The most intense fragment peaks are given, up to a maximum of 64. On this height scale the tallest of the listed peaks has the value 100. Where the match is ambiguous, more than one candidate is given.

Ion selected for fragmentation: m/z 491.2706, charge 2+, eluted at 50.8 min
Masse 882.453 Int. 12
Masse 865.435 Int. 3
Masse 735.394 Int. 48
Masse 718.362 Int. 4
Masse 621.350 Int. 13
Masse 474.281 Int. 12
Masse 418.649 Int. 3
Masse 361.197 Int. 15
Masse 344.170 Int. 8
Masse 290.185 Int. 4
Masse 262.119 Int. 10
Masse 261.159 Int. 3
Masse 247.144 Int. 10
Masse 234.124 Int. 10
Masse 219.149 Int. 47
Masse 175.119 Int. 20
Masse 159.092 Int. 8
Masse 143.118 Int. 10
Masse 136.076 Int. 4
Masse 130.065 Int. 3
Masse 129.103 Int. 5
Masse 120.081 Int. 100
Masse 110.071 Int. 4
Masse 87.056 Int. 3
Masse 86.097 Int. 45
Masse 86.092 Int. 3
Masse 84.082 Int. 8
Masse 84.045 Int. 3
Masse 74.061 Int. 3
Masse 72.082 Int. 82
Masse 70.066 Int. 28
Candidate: VFNFLWR (confidence 99%)
PTMs: none
Elemental formula: C50H68N12O9
Calculated mass: 980.5232 Da
Bonds covered: 5 of 6
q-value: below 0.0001
Protein's organism: Homo sapiens
Fragment matches: 120.081 is imm F | 72.082 is imm V | 735.394 is y5 | 219.149 is a2 | 86.097 is imm L/I | 175.119 is y1 | 361.197 is y2 | 474.281 is y3 | 882.453 is y6 | 247.144 is b2 | 262.119 is FN internal | 234.124 is FN-CO internal | 159.092 is imm W | 344.170 is y2-NH3 | 718.362 is y5-NH3 | 261.159 is FL internal | 865.435 is y6-NH3 | 87.056 is imm N

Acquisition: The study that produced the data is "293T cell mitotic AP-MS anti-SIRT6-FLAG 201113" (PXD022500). The sample originates from Homo sapiens. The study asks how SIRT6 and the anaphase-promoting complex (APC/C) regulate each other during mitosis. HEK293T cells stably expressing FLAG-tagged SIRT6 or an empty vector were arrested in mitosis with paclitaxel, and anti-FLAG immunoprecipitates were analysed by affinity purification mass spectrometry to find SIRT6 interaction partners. Experimental condition: strain: HEK293T; material: cells; treatment: paclitaxel (mitotic arrest); time: mitosis; medium: DMEM with 10% fetal bovine serum; extract: anti-FLAG immunoprecipitation, in-gel digest. The protease here was trypsin. Spectra were acquired by HCD fragmentation; the instrument was Q Exactive HF.